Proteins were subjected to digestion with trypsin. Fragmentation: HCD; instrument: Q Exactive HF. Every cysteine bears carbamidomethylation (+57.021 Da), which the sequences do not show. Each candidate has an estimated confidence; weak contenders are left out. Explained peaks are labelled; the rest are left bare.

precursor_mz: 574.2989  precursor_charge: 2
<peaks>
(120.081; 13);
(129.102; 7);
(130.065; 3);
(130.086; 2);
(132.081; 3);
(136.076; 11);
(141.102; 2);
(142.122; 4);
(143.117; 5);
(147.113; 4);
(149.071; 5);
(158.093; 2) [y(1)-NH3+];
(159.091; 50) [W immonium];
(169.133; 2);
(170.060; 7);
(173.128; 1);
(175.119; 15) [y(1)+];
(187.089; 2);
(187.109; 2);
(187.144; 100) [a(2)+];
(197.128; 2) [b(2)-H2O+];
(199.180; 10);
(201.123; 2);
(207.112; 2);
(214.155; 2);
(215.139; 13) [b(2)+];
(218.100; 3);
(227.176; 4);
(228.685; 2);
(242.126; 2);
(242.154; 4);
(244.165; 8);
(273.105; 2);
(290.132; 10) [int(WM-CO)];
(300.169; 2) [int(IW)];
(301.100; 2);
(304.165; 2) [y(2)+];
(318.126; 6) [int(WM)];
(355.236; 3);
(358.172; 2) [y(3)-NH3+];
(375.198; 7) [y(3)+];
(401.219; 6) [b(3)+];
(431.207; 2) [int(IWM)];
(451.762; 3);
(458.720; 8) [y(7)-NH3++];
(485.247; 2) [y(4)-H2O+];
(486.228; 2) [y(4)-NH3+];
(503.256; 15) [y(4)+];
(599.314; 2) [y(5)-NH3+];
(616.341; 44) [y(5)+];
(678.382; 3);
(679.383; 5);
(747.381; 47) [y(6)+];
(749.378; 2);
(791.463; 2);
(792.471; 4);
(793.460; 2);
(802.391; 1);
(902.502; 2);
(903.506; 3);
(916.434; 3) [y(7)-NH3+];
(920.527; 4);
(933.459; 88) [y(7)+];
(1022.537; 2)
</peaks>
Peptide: TIWMLQAER (confidence 0.99)
Modifications: none
Formula: C51H82N14O14S
Precursor mass error: -2.0 ppm
Share of listed intensity explained: 74%
Bonds covered: 7 of 8
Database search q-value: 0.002
Order not fixed by the main ion series: T1-I2